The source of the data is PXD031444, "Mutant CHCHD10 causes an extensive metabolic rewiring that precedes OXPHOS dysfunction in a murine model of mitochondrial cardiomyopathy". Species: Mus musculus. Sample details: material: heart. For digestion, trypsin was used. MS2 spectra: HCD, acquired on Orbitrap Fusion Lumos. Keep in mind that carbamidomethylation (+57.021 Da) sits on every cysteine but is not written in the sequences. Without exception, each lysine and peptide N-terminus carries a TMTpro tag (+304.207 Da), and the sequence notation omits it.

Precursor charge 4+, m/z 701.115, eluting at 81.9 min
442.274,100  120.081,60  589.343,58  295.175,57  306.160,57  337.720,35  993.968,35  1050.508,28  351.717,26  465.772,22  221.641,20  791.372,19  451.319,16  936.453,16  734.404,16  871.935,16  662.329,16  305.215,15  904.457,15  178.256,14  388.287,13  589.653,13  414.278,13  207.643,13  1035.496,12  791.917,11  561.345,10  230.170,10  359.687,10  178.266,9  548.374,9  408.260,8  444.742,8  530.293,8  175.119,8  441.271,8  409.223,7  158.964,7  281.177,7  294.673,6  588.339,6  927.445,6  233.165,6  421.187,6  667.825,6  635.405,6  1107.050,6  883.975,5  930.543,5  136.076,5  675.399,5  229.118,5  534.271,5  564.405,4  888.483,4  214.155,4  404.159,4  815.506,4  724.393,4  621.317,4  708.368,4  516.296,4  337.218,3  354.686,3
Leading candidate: HFILDECDKMLEQLDMR
Probability: 0.99
PTMs: only the fixed ones
Calculated mass: 2800.4207 Da
Observed mass: 2800.431 Da
Stretches of unproven order: none
Peak assignments: 175.119 y1; 306.160 y2; 421.187 y3; 534.271 y4; 662.329 y5; 791.372 y6; 904.457 y7; 1035.496 y8; 734.404 y9++; 791.917 y10++; 871.935 y11++; 936.453 y12++; 993.968 y13++; 1050.508 y14++; 1107.050 y15++; 442.274 b1; 221.641 b1++; 589.343 b2; 295.175 b2++; 351.717 b3++; 815.506 b4; 408.260 b4++; 930.543 b5; 465.772 b5++; 530.293 b6++; 667.825 b8++; 883.975 b9++; 589.653 b9+++; 404.159 y3-NH3; 927.445 y12-H2O++; 414.278 a1; 561.345 a2; 229.118 LD internal; 708.368 CDK internal; 120.081 imm(F); 305.215 whole tag